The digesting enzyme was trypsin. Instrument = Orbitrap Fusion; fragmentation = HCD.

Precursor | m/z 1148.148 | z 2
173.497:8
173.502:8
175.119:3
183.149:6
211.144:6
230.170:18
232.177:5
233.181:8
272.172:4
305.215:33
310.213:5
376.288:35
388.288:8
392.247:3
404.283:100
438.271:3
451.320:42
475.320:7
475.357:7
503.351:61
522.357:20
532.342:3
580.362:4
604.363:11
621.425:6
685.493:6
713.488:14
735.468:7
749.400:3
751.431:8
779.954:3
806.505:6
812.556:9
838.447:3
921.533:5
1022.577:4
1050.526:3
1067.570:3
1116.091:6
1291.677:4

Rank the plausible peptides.
- (+304.21)-VVPLVQM(+15.99)GETDANVAK(+304.21) 99%

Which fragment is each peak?
b1 (404.283); b2 (503.351); y1 (451.320); a1 (376.288); whole tag (305.215); y2 (522.357); b4 (713.488); b5 (812.556); a2 (475.357); y4 (735.468); y5 (806.505); PL-CO internal (183.149); y3 (621.425); a4 (685.493); PL internal (211.144); VPL internal (310.213); y6 (921.533); y10-CH4SO (1291.677); y7 (1022.577); PLVQ internal (438.271)

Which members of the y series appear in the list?
y1, y2, y3, y4, y5, y6 and y7.